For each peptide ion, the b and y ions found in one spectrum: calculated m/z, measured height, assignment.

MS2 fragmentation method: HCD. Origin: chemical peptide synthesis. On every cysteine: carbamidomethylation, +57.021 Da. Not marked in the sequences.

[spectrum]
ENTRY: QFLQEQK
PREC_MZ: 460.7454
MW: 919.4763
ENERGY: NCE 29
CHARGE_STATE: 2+
# M/Z,Abund,label
645.3566,100,y5
532.2725,72,y4
147.1128,66,y1
275.1714,44,y2
404.2140,34,y3
323.1819,20,y5++
792.4250,19,y6
389.2183,11,b3
276.1343,10,b2
774.3781,3,b6
266.6399,2,y4++

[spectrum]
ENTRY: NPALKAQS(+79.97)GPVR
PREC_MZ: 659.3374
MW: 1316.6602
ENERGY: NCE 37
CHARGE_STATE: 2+
# M/Z,Abund,label
212.1030,100,b2
283.1401,64,b3
175.1190,52,y1
428.2616,32,y4
396.2242,20,b4
602.3159,14,y11++
922.4506,12,y8
794.3557,11,y7
371.2401,9,y3

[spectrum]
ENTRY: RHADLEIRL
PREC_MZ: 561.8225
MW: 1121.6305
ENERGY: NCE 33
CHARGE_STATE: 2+
# M/Z,Abund,label
722.3580,100,b6
401.2871,78,y3
480.2314,76,b4
643.4138,68,y5
966.5367,35,y8
496.2752,28,b8++
288.2030,26,y2
530.3297,24,y4
829.4778,17,y7
483.7720,14,y8++
835.4421,14,b7
132.1019,9,y1
593.3154,9,b5

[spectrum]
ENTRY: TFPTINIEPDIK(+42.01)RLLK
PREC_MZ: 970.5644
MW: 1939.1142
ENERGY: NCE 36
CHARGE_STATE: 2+
# M/Z,Abund,label
1024.6514,100,y8
812.5717,41,y6
1153.6940,37,y9
1380.8209,36,y11
1266.7780,20,y10
249.1234,14,b2
1493.9050,9,y12
699.4875,7,y5
1594.9526,6,y13
1692.0055,6,y14
346.1761,5,b3
512.8293,5,y8++
529.3820,5,y4
927.5986,5,y7
846.5063,4,y14++
147.1128,3,y1
447.2238,3,b4
373.2809,1,y3

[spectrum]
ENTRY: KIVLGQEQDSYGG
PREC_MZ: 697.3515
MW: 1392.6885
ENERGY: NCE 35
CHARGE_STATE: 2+
# M/Z,Abund,label
341.2547,100,b3
454.3388,96,b4
133.0608,91,y2
296.1241,78,y3
1098.5790,51,b10
639.4188,37,b6
768.4614,33,b7
1011.5469,30,b9
242.1863,26,b2
896.5200,20,b8
511.3603,16,b5
549.7931,9,b10++
384.7343,8,b7++
506.2771,8,b9++
626.2416,5,y6
383.1561,4,y4
448.7636,4,b8++
320.2130,3,b6++
498.1831,3,y5
1261.6423,3,b11
755.2842,1,y7

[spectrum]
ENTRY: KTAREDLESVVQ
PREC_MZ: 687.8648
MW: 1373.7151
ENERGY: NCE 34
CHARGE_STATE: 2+
# M/Z,Abund,label
147.0764,100,y1
246.1448,56,y2
515.7618,42,b9++
1129.5848,38,b10
565.2960,28,b10++
1030.5164,23,b9
701.3577,16,b6
943.4843,16,b8
472.2458,14,b8++
1228.6532,13,b11
614.8303,7,b11++
1246.6273,6,y11
407.7245,5,b7++
814.4418,5,b7
351.1825,3,b6++
586.3307,2,b5
1145.5797,1,y10

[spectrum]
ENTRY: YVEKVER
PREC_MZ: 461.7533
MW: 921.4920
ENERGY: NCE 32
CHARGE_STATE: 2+
# M/Z,Abund,label
660.3675,100,y5
531.3250,30,y4
759.4359,20,y6
403.2299,17,y3
380.2216,16,y6++
263.1390,14,b2
175.1190,11,y1
304.1616,5,y2
330.6874,5,y5++
266.1661,3,y4++
392.1816,1,b3
619.3450,1,b5

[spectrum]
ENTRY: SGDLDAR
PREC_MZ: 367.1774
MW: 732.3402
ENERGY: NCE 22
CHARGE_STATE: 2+
# M/Z,Abund,label
589.2940,100,y5
361.1830,61,y3
474.2671,61,y4
260.0877,60,b3
246.1561,58,y2
646.3155,57,y6
145.0608,55,b2
175.1190,9,y1
373.1718,5,b4
295.1506,4,y5++
237.6372,3,y4++
323.6614,3,y6++
488.1987,3,b5

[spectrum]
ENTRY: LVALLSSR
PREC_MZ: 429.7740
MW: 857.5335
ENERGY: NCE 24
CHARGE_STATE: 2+
# M/Z,Abund,label
646.3882,100,y6
213.1598,30,b2
462.2671,21,y4
575.3511,16,y5
284.1969,13,b3
349.1830,10,y3
745.4567,7,y7
397.2809,3,b4
262.1510,1,y2

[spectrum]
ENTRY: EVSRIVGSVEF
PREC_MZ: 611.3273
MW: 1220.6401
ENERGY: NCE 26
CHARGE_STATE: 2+
# M/Z,Abund,label
927.5258,100,b9
166.0863,89,y1
1056.5684,61,b10
828.4574,47,b8
684.4039,37,b6
295.1288,23,y2
229.1183,18,b2
993.5364,16,y9
528.7878,14,b10++
585.3355,11,b5
741.4254,11,b7
472.2514,7,b4
394.1973,4,y3
414.7323,4,b8++
538.2507,4,y5
637.3192,4,y6

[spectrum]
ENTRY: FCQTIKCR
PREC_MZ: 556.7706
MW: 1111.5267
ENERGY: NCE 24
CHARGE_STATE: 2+
# M/Z,Abund,label
805.4349,100,y6
483.2364,83,y7++
308.1064,66,b2
677.3763,60,y5
463.2446,50,y3
403.2211,30,y6++
576.3286,29,y4
335.1496,23,y2
436.1649,15,b3
537.2126,15,b4
175.1190,11,y1
650.2966,8,b5
965.4655,6,y7
938.4222,5,b7
778.3916,2,b6

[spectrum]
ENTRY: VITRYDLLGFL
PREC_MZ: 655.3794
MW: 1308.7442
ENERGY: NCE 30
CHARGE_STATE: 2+
# M/Z,Abund,label
1031.5884,100,b9
974.5670,44,b8
861.4828,30,b7
279.1703,28,y2
1178.6569,16,b10
748.3988,15,b6
1097.5990,13,y9
132.1019,11,y1
336.1918,6,y3
213.1598,4,b2
516.2979,3,b9++
431.2451,2,b7++
449.2758,2,y4
470.3085,2,b4